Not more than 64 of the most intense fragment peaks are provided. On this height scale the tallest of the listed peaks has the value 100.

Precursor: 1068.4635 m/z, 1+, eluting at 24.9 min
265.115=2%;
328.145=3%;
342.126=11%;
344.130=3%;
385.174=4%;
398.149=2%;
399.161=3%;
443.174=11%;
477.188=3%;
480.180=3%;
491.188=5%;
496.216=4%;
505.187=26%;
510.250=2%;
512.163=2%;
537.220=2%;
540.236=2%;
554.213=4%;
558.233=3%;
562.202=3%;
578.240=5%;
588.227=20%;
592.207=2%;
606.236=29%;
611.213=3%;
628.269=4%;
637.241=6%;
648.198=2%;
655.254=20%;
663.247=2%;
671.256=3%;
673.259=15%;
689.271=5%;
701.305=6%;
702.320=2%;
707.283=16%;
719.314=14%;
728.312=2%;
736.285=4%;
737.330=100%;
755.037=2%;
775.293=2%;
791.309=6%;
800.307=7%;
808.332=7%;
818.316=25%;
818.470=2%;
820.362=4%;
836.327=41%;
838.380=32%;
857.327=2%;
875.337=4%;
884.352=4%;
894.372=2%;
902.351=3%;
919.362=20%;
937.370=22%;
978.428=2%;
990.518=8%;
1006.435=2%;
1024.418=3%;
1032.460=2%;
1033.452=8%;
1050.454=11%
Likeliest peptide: TETPEDYTL (50%); else TETPEDYTI (50%)
Explained peaks for the leading candidate:
265.115=2% = int. YT;
328.145=3% = int. ETP;
342.126=11% = int. PED;
344.130=3% = none;
385.174=4% = none;
398.149=2% = none;
399.161=3% = none;
443.174=11% = int. TPED;
477.188=3% = none;
480.180=3% = none;
491.188=5% = none;
496.216=4% = none;
505.187=26% = int. PEDY;
510.250=2% = none;
512.163=2% = none;
537.220=2% = none;
540.236=2% = b5-H2O;
554.213=4% = none;
558.233=3% = b5;
562.202=3% = none;
578.240=5% = none;
588.227=20% = none;
592.207=2% = none;
606.236=29% = int. PEDYT;
611.213=3% = none;
628.269=4% = none;
637.241=6% = none;
648.198=2% = none;
655.254=20% = b6-H2O;
663.247=2% = none;
671.256=3% = none;
673.259=15% = b6;
689.271=5% = none;
701.305=6% = none;
702.320=2% = none;
707.283=16% = none;
719.314=14% = y6-H2O;
728.312=2% = none;
736.285=4% = none;
737.330=100% = y6;
755.037=2% = none;
775.293=2% = none;
791.309=6% = none;
800.307=7% = none;
808.332=7% = a7;
818.316=25% = b7-H2O;
818.470=2% = none;
820.362=4% = y7-H2O;
836.327=41% = b7;
838.380=32% = y7;
857.327=2% = none;
875.337=4% = none;
884.352=4% = none;
894.372=2% = none;
902.351=3% = none;
919.362=20% = b8-H2O;
937.370=22% = b8;
978.428=2% = none;
990.518=8% = none;
1006.435=2% = none;
1024.418=3% = none;
1032.460=2% = none;
1033.452=8% = none;
1050.454=11% = p-H2O

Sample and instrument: Taxonomy: Homo sapiens. Sample details: material: pleural effusion cells; clinical group: epithelioid malignant pleural mesothelioma; extract: HLA class I peptides (W6/32 immunoprecipitation). Note that the peptides were measured with no protease digestion. Measured on Bruker Daltonics timsTOF series.